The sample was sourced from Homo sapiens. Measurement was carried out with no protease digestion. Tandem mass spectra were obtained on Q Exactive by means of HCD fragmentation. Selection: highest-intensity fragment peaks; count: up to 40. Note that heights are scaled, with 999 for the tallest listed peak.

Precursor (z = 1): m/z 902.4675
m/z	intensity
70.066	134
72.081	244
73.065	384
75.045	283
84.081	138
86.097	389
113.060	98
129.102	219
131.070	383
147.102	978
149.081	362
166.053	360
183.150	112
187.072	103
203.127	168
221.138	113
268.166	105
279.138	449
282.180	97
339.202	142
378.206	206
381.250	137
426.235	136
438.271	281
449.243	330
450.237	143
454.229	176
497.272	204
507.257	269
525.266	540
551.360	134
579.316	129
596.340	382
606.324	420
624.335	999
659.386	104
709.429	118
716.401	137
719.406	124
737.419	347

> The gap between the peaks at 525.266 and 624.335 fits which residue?
The observed gap, 99.069, agrees with the residue mass of valine (V), 99.068.

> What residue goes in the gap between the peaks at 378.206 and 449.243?
Peak-to-peak difference 71.037; matches alanine (A), residue mass 71.037.

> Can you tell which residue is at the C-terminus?
Residue: methionine (M).

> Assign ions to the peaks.
166.053: y(1) +M(ox); 279.138: y(2) +I; 378.206: y(3) +V; 449.243: y(4) +A; 659.386: y(6) +PI; 716.401: y(7) +G; 187.072: b(2) +GE; 454.229: b(5) +GPI; 525.266: b(6) +A; 624.335: b(7) +V; 737.419: b(8) +I; 507.257: b(6)-18; 606.324: b(7)-18; 719.406: b(8)-18; 426.235: a(5); 497.272: a(6); 596.340: a(7); 709.429: a(8); 268.166: internal-GPI; 282.180: internal-PIA; 339.202: internal-GPIA; 381.250: internal-PIAV; 70.066: immonium P; 72.081: immonium V; 86.097: immonium L/I

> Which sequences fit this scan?
GEGPIAVIM(ox)
Confidence: very strong